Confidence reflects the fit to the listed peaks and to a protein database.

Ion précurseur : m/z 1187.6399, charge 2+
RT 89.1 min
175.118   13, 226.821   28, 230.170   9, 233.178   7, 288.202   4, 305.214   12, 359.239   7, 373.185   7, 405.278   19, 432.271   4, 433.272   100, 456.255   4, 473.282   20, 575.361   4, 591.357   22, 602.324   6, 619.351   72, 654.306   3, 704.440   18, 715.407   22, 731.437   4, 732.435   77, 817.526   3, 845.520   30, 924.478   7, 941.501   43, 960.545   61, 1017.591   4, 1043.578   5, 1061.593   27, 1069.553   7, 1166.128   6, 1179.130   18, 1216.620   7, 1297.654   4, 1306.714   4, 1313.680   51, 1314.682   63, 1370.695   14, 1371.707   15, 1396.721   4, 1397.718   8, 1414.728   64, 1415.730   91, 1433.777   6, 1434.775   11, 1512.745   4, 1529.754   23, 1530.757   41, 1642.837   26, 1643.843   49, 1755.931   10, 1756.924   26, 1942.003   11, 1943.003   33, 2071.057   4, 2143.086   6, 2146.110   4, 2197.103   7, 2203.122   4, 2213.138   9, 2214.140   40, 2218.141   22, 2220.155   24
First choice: (+304.21)-QWIIDTPFQPELENAIR, probability 99%
Mods: a TMTpro tag on the N-terminus | Elemental formula: C103[13C]7H169N25[15N]2O31 | Share of listed intensity explained: 78% | Observed mass: 2373.265 Da
Identified fragments:
433.272 → b1
1415.730 → y12 iso1
732.435 → b3
619.351 → b2
1414.728 → y12
1314.682 → y11 iso1
960.545 → b5
1313.680 → y11
1643.843 → y14 iso1
941.501 → y8
1530.757 → y13 iso1
845.520 → b4
1061.593 → b6
1642.837 → y14
1529.754 → y13
715.407 → y6
591.357 → a2
473.282 → y4
405.278 → a1
1179.130 → prec-NH3++
704.440 → a3
175.118 → y1
305.214 → intact tag
1434.775 → b9 iso1
1942.003 → y16
1755.931 → y15
1216.620 → y10
373.185 → internal PFQ
359.239 → y3
1069.553 → y9
924.478 → y8-NH3
602.324 → y5
1433.777 → b9
1043.578 → b6-H2O
288.202 → y2
1396.721 → y12-H2O
456.255 → y4-NH3
817.526 → a4
654.306 → internal PELENA

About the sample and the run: The enzyme used for digestion was trypsin. The instrument used was Orbitrap Fusion Lumos.